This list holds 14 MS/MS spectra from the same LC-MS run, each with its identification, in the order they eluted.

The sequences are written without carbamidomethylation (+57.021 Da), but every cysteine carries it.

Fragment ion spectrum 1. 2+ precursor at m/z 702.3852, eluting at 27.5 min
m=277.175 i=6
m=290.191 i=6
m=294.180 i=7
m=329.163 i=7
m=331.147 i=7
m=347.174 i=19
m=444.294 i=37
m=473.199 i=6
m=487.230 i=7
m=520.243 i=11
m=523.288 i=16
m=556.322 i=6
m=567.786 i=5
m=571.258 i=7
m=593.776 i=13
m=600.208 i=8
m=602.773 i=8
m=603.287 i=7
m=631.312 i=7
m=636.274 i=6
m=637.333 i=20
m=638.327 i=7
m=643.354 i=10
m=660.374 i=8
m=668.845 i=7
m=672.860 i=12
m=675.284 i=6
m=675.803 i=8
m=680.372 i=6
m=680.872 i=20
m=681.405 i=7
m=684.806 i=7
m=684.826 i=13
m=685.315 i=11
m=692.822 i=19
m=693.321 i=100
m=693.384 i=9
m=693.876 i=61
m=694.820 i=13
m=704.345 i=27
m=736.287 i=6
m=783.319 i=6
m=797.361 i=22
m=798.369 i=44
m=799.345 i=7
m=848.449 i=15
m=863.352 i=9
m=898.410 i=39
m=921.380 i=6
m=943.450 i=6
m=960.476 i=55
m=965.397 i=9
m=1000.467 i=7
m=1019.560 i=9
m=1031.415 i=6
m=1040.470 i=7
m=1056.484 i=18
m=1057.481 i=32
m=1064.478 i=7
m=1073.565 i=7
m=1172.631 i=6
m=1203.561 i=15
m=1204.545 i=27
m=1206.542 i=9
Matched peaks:
| m/z | ion |
|---|---|
| 444.294 | y4 |
| 660.374 | y6 |
| 848.449 | y8 |
| 556.322 | b5 |
| 643.354 | b6 |
| 960.476 | b9 |
| 1073.565 | b10 |
| 1172.631 | b11 |
| 943.450 | b9-NH3 |
| 693.384 | parent-H2O²⁺ |
| 693.876 | parent-NH3²⁺ |
Best match: RTQGISTTDLVGR
Certainty: 99%
Other contenders: none

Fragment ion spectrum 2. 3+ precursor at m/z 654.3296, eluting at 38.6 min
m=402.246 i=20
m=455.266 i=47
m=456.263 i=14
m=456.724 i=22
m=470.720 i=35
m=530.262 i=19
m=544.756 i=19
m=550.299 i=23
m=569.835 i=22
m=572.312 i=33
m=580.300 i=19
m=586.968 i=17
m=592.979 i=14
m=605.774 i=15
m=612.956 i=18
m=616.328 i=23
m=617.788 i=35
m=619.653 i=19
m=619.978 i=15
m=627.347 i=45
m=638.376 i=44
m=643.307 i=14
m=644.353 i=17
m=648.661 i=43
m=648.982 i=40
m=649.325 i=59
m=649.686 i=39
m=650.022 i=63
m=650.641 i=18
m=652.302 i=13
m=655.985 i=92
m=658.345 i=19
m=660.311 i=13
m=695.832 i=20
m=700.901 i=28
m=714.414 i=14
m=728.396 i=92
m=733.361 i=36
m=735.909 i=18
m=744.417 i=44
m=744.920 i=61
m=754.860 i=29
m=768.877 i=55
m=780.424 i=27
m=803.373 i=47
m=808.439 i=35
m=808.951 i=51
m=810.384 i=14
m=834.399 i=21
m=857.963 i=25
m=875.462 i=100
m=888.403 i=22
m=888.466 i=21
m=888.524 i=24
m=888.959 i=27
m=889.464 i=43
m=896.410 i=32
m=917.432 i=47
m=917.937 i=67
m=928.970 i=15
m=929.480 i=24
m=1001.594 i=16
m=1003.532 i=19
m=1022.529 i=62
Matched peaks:
| m/z | ion |
|---|---|
| 402.246 | y4 |
| 638.376 | y6 |
| 888.524 | y8 |
| 1001.594 | y9 |
| 569.835 | y10²⁺ |
| 700.901 | y12²⁺ |
| 744.417 | y13²⁺ |
| 808.439 | y14²⁺ |
| 888.466 | y15²⁺ |
| 605.774 | b10²⁺ |
| 735.909 | y13-NH3²⁺ |
| 648.661 | parent-NH3³⁺ |
| 744.920 | y13²⁺ M+1 |
Best match: NACQSVYHLHIHVLGGR
Certainty: 90%
Other contenders: none

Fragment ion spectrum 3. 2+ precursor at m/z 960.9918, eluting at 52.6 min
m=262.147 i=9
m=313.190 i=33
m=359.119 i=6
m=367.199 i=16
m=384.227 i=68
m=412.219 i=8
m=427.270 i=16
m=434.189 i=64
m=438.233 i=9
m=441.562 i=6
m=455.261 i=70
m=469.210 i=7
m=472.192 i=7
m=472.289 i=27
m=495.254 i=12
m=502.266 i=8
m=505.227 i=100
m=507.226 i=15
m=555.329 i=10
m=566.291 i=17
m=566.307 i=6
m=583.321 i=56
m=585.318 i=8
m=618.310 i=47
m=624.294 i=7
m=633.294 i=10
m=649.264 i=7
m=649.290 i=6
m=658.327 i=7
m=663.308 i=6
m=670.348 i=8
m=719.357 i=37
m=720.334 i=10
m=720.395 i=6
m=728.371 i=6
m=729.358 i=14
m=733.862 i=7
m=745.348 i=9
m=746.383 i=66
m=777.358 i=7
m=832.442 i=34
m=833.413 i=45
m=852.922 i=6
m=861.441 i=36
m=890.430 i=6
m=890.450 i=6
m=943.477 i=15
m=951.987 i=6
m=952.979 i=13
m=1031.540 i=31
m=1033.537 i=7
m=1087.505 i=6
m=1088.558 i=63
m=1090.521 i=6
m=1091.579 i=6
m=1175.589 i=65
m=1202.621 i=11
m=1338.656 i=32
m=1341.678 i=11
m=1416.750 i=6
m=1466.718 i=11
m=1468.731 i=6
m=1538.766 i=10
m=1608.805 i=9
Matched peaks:
| m/z | ion |
|---|---|
| 618.310 | y6 |
| 719.357 | y7 |
| 832.442 | y8 |
| 1031.540 | y10 |
| 1088.558 | y11 |
| 1175.589 | y12 |
| 1338.656 | y13 |
| 1466.718 | y14 |
| 733.862 | y14²⁺ |
| 1608.805 | y16 |
| 861.441 | y17²⁺ |
| 313.190 | b3 |
| 384.227 | b4 |
| 455.261 | b5 |
| 583.321 | b6 |
| 746.383 | b7 |
| 833.413 | b8 |
| 890.430 | b9 |
| 1202.621 | b12 |
| 852.922 | y17-NH3²⁺ |
| 367.199 | b4-NH3 |
| 438.233 | b5-NH3 |
| 566.291 | b6-NH3 |
| 728.371 | b7-H2O |
| 729.358 | b7-NH3 |
| 427.270 | a5 |
| 555.329 | a6 |
| 951.987 | parent-H2O²⁺ |
Best match: AQIAAQYSGAQLTVAGEDK
Certainty: 99%
Other contenders: none

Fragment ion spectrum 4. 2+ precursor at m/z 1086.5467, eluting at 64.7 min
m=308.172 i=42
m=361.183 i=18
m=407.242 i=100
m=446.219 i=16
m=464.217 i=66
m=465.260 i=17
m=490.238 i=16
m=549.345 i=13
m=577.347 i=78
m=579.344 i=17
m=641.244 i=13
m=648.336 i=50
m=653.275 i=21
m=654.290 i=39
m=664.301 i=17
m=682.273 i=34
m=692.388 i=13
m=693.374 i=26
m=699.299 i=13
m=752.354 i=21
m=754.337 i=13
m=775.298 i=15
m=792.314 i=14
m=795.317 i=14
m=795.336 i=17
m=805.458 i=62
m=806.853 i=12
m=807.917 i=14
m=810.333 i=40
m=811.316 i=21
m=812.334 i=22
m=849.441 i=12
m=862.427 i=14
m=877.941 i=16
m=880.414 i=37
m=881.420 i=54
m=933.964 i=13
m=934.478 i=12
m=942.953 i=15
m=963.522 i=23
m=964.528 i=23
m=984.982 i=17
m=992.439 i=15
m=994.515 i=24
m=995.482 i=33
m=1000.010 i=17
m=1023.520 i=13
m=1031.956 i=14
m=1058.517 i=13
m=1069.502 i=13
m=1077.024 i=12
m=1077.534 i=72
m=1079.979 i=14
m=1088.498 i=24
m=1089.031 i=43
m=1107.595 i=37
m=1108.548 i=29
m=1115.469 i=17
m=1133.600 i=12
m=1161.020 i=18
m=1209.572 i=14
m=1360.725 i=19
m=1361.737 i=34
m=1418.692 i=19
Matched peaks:
| m/z | ion |
|---|---|
| 464.217 | y4 |
| 648.336 | y6 |
| 1209.572 | y11 |
| 308.172 | b3 |
| 407.242 | b4 |
| 577.347 | b6 |
| 805.458 | b8 |
| 963.522 | b10 |
| 984.982 | b19²⁺ |
| 1077.534 | parent-H2O²⁺ |
| 964.528 | b10 M+1 |
Best match: GHIVGIDLGTTNSCVAIMEGK
Certainty: 90%
Other contenders: none

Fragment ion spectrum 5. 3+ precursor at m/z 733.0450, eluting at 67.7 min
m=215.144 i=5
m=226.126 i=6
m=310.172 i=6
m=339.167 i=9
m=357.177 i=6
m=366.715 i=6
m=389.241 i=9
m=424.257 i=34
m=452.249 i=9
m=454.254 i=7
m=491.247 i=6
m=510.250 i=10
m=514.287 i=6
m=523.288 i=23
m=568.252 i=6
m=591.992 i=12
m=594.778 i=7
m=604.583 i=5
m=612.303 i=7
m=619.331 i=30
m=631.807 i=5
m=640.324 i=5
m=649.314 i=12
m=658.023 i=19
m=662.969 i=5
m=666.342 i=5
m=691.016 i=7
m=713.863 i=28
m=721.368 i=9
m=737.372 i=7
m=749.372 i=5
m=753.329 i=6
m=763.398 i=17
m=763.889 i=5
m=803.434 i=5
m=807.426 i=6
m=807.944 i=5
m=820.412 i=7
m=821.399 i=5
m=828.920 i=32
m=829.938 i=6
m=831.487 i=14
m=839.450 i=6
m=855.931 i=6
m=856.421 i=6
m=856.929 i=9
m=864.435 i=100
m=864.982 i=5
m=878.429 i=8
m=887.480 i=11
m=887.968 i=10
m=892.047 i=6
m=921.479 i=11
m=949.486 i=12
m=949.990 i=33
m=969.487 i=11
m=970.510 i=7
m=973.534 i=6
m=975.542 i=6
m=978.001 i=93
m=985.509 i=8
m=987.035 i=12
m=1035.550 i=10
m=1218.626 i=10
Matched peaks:
| m/z | ion |
|---|---|
| 389.241 | y3 |
| 619.331 | y5 |
| 310.172 | y5²⁺ |
| 366.715 | y6²⁺ |
| 831.487 | y7 |
| 975.542 | y9 |
| 1218.626 | y11 |
| 713.863 | y13²⁺ |
| 763.398 | y14²⁺ |
| 828.920 | y15²⁺ |
| 864.435 | y16²⁺ |
| 949.486 | y18²⁺ |
| 978.001 | y19²⁺ |
| 357.177 | b4 |
| 820.412 | y15-NH3²⁺ |
| 855.931 | y16-NH3²⁺ |
| 969.487 | y19-NH3²⁺ |
| 339.167 | b4-H2O |
| 452.249 | b5-H2O |
| 523.288 | b6-H2O |
| 631.807 | b13-NH3²⁺ |
Best match: ELGGIAMVHAENGSVITELEK
Certainty: 99%
Other contenders: none

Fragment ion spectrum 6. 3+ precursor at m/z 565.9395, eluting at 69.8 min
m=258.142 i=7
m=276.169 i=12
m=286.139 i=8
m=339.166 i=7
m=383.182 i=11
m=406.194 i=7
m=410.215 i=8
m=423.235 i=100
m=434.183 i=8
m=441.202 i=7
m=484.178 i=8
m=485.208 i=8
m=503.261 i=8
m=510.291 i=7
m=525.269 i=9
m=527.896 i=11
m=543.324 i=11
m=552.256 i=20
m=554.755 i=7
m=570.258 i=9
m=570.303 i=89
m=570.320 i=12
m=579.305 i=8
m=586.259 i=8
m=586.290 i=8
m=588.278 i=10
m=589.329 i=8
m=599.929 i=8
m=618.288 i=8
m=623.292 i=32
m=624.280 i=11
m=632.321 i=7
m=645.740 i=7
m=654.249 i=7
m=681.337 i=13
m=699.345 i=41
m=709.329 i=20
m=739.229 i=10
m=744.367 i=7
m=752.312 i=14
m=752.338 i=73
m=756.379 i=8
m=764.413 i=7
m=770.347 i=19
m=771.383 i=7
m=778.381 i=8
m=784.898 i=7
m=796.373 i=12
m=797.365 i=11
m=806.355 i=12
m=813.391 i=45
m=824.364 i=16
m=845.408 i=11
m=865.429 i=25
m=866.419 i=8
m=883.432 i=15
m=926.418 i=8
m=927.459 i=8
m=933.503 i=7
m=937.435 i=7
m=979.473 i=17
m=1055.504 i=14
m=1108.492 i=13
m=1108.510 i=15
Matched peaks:
| m/z | ion |
|---|---|
| 276.169 | y2 |
| 423.235 | y3 |
| 570.303 | y4 |
| 699.345 | y5 |
| 813.391 | y6 |
| 1055.504 | y8 |
| 286.139 | b3 |
| 570.258 | b5 |
| 770.347 | b7 |
| 883.432 | b8 |
| 681.337 | y5-H2O |
| 796.373 | y6-NH3 |
| 552.256 | b5-H2O |
| 623.292 | b6-H2O |
| 752.338 | b7-H2O |
| 865.429 | b8-H2O |
| 979.473 | b9-H2O |
| 1108.510 | b10-H2O |
| 554.755 | b10-H2O²⁺ |
| 258.142 | a3 |
Best match: EGVFHAELNEFFTR
Certainty: 99%
Other contenders: none

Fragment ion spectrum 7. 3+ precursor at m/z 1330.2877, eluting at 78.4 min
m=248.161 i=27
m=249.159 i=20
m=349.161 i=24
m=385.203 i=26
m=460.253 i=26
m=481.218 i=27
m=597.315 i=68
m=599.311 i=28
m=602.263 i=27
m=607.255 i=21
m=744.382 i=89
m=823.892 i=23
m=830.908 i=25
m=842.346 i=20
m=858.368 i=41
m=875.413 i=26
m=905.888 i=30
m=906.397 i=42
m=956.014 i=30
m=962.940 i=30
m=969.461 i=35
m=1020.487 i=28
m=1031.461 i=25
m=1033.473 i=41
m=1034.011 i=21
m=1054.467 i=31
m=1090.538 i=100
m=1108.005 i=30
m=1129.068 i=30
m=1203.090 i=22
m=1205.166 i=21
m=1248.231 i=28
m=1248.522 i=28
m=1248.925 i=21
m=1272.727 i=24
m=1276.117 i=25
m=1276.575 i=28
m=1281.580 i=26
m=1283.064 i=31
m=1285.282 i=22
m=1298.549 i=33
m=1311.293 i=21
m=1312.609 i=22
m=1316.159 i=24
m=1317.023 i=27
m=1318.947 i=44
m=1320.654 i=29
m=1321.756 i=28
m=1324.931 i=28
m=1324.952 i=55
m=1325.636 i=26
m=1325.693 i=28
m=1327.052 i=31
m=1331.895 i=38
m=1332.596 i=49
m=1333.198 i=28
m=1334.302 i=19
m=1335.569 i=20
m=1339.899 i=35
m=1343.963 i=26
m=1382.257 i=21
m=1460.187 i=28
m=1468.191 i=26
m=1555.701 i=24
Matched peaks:
| m/z | ion |
|---|---|
| 248.161 | y2 |
| 607.255 | y5 |
| 1054.467 | y9 |
| 1298.549 | y11 |
| 905.888 | y15²⁺ |
| 1108.005 | y19²⁺ |
| 1248.231 | y31³⁺ |
| 597.315 | b5 |
| 744.382 | b6 |
| 830.908 | b13²⁺ |
| 969.461 | b15²⁺ |
| 1033.473 | b17²⁺ |
| 1468.191 | b24²⁺ |
| 481.218 | b4-NH3 |
| 349.161 | int(PNH) |
| 906.397 | y15²⁺ M+1 |
Best match: FVHNVFPYHGYLWNYGALPQTWEDPNHVDEDTK
Certainty: 90%
Other contenders: none

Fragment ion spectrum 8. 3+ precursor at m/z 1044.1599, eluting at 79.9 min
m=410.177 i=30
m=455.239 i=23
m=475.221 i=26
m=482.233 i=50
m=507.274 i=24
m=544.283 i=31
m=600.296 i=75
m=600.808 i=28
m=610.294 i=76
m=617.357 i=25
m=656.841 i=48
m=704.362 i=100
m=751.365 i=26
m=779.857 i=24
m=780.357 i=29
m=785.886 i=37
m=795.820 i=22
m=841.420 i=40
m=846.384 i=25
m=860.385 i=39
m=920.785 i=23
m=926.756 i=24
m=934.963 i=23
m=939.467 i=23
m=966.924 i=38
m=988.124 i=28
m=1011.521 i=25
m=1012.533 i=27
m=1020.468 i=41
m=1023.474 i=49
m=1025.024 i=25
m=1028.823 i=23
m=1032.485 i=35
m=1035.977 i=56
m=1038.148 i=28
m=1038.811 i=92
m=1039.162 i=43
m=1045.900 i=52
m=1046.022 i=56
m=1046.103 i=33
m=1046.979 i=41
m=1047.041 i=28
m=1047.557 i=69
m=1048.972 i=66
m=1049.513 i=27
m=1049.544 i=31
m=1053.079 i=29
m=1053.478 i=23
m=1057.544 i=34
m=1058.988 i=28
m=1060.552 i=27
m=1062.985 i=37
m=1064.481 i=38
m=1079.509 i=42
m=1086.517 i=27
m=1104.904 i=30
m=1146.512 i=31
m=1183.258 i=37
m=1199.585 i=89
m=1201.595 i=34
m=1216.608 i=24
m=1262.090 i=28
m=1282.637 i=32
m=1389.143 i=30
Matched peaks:
| m/z | ion |
|---|---|
| 704.362 | y7 |
| 841.420 | y8 |
| 1011.521 | y10 |
| 600.296 | y12²⁺ |
| 656.841 | y13²⁺ |
| 1079.509 | y20²⁺ |
| 1389.143 | y25²⁺ |
| 988.124 | y27³⁺ |
| 1020.468 | y28³⁺ |
| 482.233 | b5 |
| 610.294 | b6 |
| 1086.517 | b10 |
| 1199.585 | b11 |
| 1038.148 | parent-H2O³⁺ |
| 1012.533 | y10 M+1 |
Best match: APGQQQSFELLDDEMELGMGIHGESGVQK
Certainty: 90%
Other contenders: none

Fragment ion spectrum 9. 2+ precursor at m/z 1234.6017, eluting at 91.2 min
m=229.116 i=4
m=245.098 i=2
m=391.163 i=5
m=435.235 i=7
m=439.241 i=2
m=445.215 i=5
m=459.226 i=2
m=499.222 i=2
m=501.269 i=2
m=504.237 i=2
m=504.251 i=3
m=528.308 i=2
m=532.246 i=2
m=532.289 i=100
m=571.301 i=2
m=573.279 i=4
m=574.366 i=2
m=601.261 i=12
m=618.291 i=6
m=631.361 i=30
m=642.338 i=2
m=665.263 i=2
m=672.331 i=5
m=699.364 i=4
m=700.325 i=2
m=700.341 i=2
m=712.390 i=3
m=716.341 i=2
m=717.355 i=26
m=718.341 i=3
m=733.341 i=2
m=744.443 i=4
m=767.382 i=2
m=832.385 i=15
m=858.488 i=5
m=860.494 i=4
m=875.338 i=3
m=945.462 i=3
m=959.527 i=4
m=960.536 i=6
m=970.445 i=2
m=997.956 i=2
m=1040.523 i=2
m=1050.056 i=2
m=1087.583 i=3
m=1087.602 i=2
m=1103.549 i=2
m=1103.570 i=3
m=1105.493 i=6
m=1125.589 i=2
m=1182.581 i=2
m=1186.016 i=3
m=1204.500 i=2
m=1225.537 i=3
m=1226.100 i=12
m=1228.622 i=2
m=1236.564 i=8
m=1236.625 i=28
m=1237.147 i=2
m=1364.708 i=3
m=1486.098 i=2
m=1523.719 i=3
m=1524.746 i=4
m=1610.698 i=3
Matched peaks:
| m/z | ion |
|---|---|
| 435.235 | y3 |
| 532.289 | y4 |
| 631.361 | y5 |
| 744.443 | y6 |
| 858.488 | y7 |
| 959.527 | y8 |
| 1087.583 | y9 |
| 1523.719 | y12 |
| 1103.549 | y19²⁺ |
| 391.163 | b4 |
| 504.251 | b5 |
| 618.291 | b6 |
| 717.355 | b7 |
| 832.385 | b8 |
| 945.462 | b9 |
| 1105.493 | b10 |
| 1610.698 | b14 |
| 601.261 | b6-NH3 |
| 700.325 | b7-NH3 |
| 1226.100 | parent-NH3²⁺ |
| 229.116 | int(DL) |
Best match: FDGALNVDLCEFQTNLVPYPR
Certainty: 99%
Other contenders: none

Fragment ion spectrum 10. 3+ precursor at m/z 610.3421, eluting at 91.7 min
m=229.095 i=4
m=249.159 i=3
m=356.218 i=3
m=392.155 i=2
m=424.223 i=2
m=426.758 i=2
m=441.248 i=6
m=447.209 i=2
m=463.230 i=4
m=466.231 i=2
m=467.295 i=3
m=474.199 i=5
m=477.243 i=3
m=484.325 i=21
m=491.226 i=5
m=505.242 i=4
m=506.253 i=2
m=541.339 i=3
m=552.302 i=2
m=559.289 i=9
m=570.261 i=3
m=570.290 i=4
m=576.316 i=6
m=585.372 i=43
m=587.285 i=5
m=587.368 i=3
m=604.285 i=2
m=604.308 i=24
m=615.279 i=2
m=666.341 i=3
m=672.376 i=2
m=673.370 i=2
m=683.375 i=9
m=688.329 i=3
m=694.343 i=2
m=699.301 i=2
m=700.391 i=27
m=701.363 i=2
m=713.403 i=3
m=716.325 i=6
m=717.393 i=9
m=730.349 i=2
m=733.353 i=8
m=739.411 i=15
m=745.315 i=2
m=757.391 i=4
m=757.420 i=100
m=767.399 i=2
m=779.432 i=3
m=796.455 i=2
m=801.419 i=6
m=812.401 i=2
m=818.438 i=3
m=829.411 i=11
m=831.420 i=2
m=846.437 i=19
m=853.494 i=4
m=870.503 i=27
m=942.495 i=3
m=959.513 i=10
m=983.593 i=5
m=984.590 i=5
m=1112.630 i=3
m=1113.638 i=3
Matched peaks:
| m/z | ion |
|---|---|
| 484.325 | y4 |
| 585.372 | y5 |
| 700.391 | y6 |
| 757.420 | y7 |
| 870.503 | y8 |
| 983.593 | y9 |
| 1112.630 | y10 |
| 505.242 | b4 |
| 604.308 | b5 |
| 717.393 | b6 |
| 846.437 | b7 |
| 959.513 | b8 |
| 467.295 | y4-NH3 |
| 683.375 | y6-NH3 |
| 739.411 | y7-H2O |
| 587.285 | b5-NH3 |
| 829.411 | b7-NH3 |
| 942.495 | b8-NH3 |
| 249.159 | a2 |
| 477.243 | a4 |
| 576.316 | a5 |
| 818.438 | a7 |
| 229.095 | int(NN) |
| 356.218 | int(LEL) |
| 392.155 | int(YNN) |
| 441.248 | int(NNVL) |
| 491.226 | int(YNNV) |
| 984.590 | y9 M+1 |
| 1113.638 | y10 M+1 |
Best match: IYNNVLELIGDTPLVR
Certainty: 99%
Other contenders: none

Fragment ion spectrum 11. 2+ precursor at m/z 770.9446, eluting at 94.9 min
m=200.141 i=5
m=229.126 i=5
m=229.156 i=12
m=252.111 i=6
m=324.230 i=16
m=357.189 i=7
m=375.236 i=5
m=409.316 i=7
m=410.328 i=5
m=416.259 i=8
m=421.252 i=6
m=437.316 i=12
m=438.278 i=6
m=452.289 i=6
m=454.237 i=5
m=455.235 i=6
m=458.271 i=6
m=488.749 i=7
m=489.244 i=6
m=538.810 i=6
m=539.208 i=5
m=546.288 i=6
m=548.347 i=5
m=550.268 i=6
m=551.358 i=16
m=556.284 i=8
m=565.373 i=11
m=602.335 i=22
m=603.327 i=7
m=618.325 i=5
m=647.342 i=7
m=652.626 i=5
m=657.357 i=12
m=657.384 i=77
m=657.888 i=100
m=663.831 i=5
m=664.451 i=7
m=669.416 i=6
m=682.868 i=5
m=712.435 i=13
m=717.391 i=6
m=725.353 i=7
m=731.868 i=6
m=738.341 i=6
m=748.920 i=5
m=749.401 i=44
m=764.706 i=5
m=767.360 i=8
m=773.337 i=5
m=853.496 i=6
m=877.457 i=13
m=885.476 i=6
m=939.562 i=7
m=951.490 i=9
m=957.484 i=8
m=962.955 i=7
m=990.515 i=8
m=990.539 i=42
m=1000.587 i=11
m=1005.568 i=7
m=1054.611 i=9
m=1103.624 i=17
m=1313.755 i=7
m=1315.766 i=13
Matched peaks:
| m/z | ion |
|---|---|
| 489.244 | y4 |
| 602.335 | y5 |
| 749.401 | y6 |
| 877.457 | y7 |
| 990.539 | y8 |
| 1103.624 | y9 |
| 1313.755 | y11 |
| 657.384 | y11²⁺ |
| 438.278 | b4 |
| 551.358 | b5 |
| 664.451 | b6 |
| 939.562 | b8 |
| 229.126 | y2-NH3 |
| 357.189 | y3-NH3 |
| 421.252 | b4-NH3 |
| 200.141 | a2 |
| 324.230 | int(LPL) |
| 437.316 | int(LPLI) |
| 565.373 | int(PLILQ) |
| 657.888 | y11²⁺ M+1 |
Best match: NLPLILQFIDQAR
Certainty: 99%
Other contenders: none

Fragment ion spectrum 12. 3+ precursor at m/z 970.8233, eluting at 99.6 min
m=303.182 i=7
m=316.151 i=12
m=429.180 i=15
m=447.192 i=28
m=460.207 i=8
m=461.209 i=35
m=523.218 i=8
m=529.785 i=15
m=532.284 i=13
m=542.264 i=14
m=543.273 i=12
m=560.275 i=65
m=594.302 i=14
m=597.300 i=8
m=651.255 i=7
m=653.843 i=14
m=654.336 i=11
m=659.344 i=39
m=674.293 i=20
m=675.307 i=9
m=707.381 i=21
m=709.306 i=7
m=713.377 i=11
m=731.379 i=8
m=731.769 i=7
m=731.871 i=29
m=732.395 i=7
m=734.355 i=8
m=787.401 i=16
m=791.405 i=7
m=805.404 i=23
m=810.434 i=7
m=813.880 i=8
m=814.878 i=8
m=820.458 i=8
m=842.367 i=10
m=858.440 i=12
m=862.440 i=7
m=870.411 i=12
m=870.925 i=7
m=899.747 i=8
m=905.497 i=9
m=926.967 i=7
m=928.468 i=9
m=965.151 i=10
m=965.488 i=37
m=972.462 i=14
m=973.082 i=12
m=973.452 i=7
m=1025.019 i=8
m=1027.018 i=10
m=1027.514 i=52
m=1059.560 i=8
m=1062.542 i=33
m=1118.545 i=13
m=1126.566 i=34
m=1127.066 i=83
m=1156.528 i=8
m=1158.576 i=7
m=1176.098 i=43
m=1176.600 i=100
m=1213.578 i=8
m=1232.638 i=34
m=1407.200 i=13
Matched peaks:
| m/z | ion |
|---|---|
| 813.880 | y13²⁺ |
| 870.411 | y14²⁺ |
| 926.967 | y15²⁺ |
| 1027.018 | y17²⁺ |
| 1062.542 | y18²⁺ |
| 1126.566 | y19²⁺ |
| 1176.098 | y20²⁺ |
| 1232.638 | y21²⁺ |
| 316.151 | b3 |
| 447.192 | b4 |
| 560.275 | b5 |
| 659.344 | b6 |
| 787.401 | b7 |
| 858.440 | b8 |
| 429.180 | b4-H2O |
| 542.264 | b5-H2O |
| 532.284 | a5 |
| 965.151 | parent-NH3³⁺ |
| 461.209 | int(DTMI) |
| 1127.066 | y19²⁺ M+1 |
| 1176.600 | y20²⁺ M+1 |
Best match: VDTMIVQAISLLDDLDKETNNYIMR
Certainty: 90%
Other contenders: none

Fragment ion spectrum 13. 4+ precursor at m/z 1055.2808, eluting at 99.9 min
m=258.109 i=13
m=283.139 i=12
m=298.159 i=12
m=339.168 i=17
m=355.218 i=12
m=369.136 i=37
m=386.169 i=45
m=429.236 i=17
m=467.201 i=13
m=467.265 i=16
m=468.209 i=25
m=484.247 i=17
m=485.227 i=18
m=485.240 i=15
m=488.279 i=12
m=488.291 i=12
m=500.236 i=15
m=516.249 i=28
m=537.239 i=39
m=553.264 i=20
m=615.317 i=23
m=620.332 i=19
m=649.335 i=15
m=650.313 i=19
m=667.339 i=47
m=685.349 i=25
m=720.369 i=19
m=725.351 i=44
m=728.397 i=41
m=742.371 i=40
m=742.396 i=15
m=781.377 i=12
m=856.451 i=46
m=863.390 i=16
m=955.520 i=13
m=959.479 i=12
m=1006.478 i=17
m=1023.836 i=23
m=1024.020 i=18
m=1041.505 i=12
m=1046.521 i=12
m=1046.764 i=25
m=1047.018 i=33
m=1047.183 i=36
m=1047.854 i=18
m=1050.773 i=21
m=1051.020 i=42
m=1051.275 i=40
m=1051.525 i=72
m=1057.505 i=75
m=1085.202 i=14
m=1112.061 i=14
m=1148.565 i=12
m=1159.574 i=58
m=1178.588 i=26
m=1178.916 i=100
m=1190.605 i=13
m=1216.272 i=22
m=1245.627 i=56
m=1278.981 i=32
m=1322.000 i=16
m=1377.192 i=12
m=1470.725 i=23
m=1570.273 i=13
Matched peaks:
| m/z | ion |
|---|---|
| 620.332 | y6 |
| 856.451 | y8 |
| 955.520 | y9 |
| 1178.588 | y33³⁺ |
| 1216.272 | y34³⁺ |
| 258.109 | b2 |
| 386.169 | b3 |
| 485.240 | b4 |
| 685.349 | b6 |
| 742.371 | b7 |
| 1159.574 | b22²⁺ |
| 781.377 | y14-H2O²⁺ |
| 369.136 | b3-NH3 |
| 468.209 | b4-NH3 |
| 667.339 | b6-H2O |
| 725.351 | b7-NH3 |
| 1050.773 | parent-H2O⁴⁺ |
| 1051.020 | parent-NH3⁴⁺ |
| 283.139 | int(GPQ) |
| 429.236 | int(VTDL) |
| 1051.275 | parent-NH3⁴⁺ M+1 |
| 1051.525 | parent-NH3⁴⁺ M+2 |
| 1178.916 | y33³⁺ M+1 |
Best match: QEQVSLGPQIAEGELNFGVAHIYASFNDTFVHVTDLSGK
Certainty: 90%
Other contenders: none

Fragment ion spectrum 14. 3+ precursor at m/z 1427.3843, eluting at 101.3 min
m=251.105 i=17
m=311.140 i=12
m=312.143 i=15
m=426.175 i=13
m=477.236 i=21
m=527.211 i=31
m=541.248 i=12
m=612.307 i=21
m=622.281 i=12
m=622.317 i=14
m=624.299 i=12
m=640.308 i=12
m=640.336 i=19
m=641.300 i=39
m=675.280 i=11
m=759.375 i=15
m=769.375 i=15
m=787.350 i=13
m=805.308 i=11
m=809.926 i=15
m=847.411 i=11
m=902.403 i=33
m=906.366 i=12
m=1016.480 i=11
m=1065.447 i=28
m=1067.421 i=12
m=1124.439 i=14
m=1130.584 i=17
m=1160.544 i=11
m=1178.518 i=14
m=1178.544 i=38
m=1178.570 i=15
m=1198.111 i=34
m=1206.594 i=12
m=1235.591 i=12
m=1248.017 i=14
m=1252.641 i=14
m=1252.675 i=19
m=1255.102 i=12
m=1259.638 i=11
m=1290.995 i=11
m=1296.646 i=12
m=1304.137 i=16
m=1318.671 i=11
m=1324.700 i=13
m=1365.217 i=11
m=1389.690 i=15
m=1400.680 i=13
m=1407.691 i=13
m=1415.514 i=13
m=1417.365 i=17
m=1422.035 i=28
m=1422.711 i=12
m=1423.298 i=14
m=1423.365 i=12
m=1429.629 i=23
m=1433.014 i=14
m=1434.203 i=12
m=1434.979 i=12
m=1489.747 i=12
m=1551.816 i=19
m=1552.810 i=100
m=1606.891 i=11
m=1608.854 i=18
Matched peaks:
| m/z | ion |
|---|---|
| 1304.137 | y23²⁺ |
| 1551.816 | y28²⁺ |
| 311.140 | b2 |
| 527.211 | b4 |
| 640.308 | b5 |
| 902.403 | b7 |
| 1065.447 | b8 |
| 1178.544 | b9 |
| 1489.747 | b12 |
| 1400.680 | b23²⁺ |
| 622.281 | b5-H2O |
| 1160.544 | b9-H2O |
| 612.307 | a5 |
| 477.236 | int(FTDL) |
Best match: YFTDLFDYLPLTAIVDNQIFCLHGGLSPSIDTLDHIR
Certainty: 90%
Other contenders: none

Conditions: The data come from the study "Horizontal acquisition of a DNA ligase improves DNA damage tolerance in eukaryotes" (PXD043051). Sample organism: Adineta vaga. Experimental condition: material: whole animal soluble protein extract. The enzyme used for digestion was trypsin. These spectra were measured on timsTOF Pro.